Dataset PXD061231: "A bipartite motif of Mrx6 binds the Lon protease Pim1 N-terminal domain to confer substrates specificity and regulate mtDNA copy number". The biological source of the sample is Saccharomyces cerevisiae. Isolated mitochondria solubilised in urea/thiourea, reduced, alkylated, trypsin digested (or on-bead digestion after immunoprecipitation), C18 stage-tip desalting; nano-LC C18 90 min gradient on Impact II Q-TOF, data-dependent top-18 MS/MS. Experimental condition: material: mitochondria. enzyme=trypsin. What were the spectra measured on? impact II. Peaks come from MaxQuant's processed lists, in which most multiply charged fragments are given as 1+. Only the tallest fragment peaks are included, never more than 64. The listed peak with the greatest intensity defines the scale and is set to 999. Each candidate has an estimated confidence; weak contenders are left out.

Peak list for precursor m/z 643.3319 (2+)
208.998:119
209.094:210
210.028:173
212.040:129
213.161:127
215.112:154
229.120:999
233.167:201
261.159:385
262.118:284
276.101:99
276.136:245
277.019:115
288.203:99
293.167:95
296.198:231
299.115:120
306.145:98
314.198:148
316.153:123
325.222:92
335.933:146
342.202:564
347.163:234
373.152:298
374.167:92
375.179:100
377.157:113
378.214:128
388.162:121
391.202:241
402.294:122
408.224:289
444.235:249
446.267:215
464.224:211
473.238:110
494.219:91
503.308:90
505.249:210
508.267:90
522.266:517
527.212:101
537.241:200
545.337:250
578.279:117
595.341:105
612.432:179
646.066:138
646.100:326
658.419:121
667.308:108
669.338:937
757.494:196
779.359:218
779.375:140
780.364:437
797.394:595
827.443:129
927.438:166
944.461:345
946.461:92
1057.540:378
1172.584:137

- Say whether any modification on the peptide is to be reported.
  Nope.

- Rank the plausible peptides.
  LDIFQFNFNK
P(correct): 99%
Also possible: n/a

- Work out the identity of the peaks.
  229.120 b2 | 261.159 y2 | 262.118 internal-FN | 276.136 internal-FQ | 342.202 b3 | 391.202 y3-NH3 | 408.224 y3 | 464.224 y7-NH3++ | 505.249 y4-NH3 | 522.266 y4 | 578.279 y9-NH3++ | 669.338 y5 | 780.364 y6-NH3 | 797.394 y6 | 927.438 y7-NH3 | 944.461 y7 | 1057.540 y8 | 1172.584 y9

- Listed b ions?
  b2 and b3.